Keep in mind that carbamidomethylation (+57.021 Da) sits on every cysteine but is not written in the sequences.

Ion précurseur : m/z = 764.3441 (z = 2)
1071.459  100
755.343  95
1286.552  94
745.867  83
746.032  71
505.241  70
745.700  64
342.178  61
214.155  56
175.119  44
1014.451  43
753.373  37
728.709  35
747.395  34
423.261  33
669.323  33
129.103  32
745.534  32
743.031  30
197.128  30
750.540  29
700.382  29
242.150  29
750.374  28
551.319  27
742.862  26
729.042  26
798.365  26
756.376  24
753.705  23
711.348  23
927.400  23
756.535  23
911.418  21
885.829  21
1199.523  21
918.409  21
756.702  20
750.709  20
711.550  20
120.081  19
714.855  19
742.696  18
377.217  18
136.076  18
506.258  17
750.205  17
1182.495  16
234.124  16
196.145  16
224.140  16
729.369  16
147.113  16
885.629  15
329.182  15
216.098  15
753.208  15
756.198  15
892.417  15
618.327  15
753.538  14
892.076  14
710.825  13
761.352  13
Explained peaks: y1 +R 175.119; y3 +TT 377.217; y4 +E 506.258; y5 +Y 669.323; y6 +E 798.365; y7 +E 927.400; y9 +GS 1071.459; y10 +Q 1199.523; y11 +S 1286.552; b2 +QL 242.150; b3 +S 329.182; y10-NH3 1182.495; b2-H2O 224.140; a2 214.155; prec-H2O^2 755.343; immonium Y 136.076
Proposed peptide: QLSQGSEEYETTR (confidence 90%)
Modifications: none
Molecular formula: C62H98N18O27
Explained intensity: 32%
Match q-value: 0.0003
Order not shown by the fragments: Q1-L2, G5-S6

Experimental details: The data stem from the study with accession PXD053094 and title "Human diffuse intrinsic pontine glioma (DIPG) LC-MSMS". Source organism: Homo sapiens. Experimental condition: material: anti-Flag immunoprecipitate from whole-cell lysate; extract: Flag affinity pull-down, SDS-PAGE gel bands. The peptides come from proteins digested with trypsin. Spectra were recorded on Q Exactive HF using HCD fragmentation.